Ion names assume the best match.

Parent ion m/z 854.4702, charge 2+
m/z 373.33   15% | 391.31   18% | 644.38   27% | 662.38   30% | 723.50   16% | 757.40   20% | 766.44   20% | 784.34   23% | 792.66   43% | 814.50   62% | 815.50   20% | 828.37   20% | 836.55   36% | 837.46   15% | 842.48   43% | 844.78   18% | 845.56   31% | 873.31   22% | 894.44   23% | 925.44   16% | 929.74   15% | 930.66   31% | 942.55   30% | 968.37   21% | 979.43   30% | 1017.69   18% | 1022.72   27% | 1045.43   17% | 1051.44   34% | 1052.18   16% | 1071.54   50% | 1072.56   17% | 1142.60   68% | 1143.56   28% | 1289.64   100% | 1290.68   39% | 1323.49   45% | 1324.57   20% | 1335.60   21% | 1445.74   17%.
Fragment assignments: 373.33: y3 +LLK; 644.38: y6 +DGV; 757.40: y7 +I; 814.50: y8 +G; 942.55: y9 +Q; 1071.54: y10 +E; 1142.60: y11 +A; 1289.64: y12 +F; 1445.74: y14 +GV; 723.50: y14++; 766.44: b7; 894.44: b8 +Q; 1335.60: b13; 925.44: y9-NH3; 391.31: a4; 845.56: parent-H2O++; 815.50: y8 isotope; 1072.56: y10 isotope; 1143.56: y11 isotope; 1290.68: y12 isotope
Assignment: YVGVFAEQGIDGVLLK
Conf.: 0.99
PTMs: none
Calculated mass: 1706.9243 Da
Intensity explained: 55%
Order not shown by the fragments: Y1-V2, G3-V4, D11-V13, L14-K16

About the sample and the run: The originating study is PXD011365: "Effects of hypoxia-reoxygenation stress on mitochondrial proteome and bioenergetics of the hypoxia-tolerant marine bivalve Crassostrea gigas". Sample origin: Magallana gigas. The protease here was trypsin. The fragmentation method was CID. Fragment masses are of low resolution, good to about 0.5 m/z.